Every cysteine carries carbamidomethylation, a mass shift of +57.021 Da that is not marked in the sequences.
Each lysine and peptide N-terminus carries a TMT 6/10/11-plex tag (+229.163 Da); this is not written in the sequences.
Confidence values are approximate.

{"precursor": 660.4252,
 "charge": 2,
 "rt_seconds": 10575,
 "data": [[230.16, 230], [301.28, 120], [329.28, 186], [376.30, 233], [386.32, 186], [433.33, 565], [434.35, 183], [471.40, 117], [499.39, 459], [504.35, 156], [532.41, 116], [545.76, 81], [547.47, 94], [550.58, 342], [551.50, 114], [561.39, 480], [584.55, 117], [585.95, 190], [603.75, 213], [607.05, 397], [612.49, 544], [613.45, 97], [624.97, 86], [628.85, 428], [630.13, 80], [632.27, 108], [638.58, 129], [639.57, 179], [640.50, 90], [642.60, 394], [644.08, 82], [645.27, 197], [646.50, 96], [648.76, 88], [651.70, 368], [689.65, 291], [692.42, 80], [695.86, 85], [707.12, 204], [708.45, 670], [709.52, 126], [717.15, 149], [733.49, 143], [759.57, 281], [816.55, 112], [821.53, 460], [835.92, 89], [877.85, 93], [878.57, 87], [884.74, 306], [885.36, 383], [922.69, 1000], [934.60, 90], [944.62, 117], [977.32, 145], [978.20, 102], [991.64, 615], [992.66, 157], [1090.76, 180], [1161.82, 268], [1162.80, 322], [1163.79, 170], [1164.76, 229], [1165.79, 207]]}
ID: VGLLFGGAK (0.99)
Monoisotopic mass: 1318.8379 Da
Precursor error: -1.5 ppm
Cleavages seen: 7 of 8
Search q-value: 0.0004
Protein match: Hexokinase HKDC1 (Hkdc1, Q91W97)
Residues: 316-324
Species: Mus musculus
Precursor neutral mass: 1318.836 Da
Explained peaks:
| m/z | ion |
|---|---|
| 301.28 | a1 |
| 329.28 | b1 |
| 376.30 | y1 |
| 386.32 | b2 |
| 471.40 | a3 |
| 499.39 | b3 |
| 504.35 | y3 |
| 561.39 | y4 |
| 612.49 | b4 |
| 613.45 | b4 M+1 |
| 651.70 | precursor-H2O 2+ |
| 708.45 | y5 |
| 709.52 | y5 M+1 |
| 759.57 | b5 |
| 816.55 | b6 |
| 821.53 | y6 |
| 934.60 | y7 |
| 944.62 | b8 |
| 991.64 | y8 |
| 992.66 | y8 M+1 |

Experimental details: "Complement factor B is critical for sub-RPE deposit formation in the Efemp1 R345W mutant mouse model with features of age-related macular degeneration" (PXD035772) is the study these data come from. In terms of species, the sample is from Mus musculus. The proteins had been digested by trypsin. Instrument: Orbitrap Fusion Lumos, CID. MS2 resolution: low (0.5 m/z tolerance).